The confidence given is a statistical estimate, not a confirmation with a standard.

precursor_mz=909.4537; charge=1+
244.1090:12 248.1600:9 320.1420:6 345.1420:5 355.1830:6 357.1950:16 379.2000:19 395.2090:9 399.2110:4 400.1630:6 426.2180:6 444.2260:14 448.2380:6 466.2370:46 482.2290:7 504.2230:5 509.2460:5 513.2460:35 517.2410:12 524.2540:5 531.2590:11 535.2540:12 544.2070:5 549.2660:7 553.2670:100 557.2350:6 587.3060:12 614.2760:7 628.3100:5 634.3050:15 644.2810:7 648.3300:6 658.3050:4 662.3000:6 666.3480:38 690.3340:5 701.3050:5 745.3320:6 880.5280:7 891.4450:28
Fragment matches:
mz,ion
248.1600,y2
379.2000,y3
466.2370,y4
553.2670,y5
666.3480,y6
244.1090,b2
357.1950,b3
444.2260,b4
531.2590,b5
662.3000,b6
535.2540,y5-H2O
648.3300,y6-H2O
426.2180,b4-H2O
513.2460,b5-H2O
644.2810,b6-H2O
745.3320,b7-H2O
634.3050,a6
891.4450,p-H2O
Proposed peptide: GWLSSMTK
Estimated probability: 0.99
Intensity explained: 73% | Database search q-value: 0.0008 | Protein's organism: Homo sapiens | Measured neutral mass: 908.446 Da | Order not shown by the fragments: G1-W2, T7-K8

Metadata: Source species: Homo sapiens. Experimental condition: material: pancreatic islets; clinical group: non-diabetic donor; treatment: none (untreated); extract: HLA class I-bound peptides (W6/32 immunoprecipitation). The peptides were not produced by a protease digestion step. The data come from timsTOF SCP.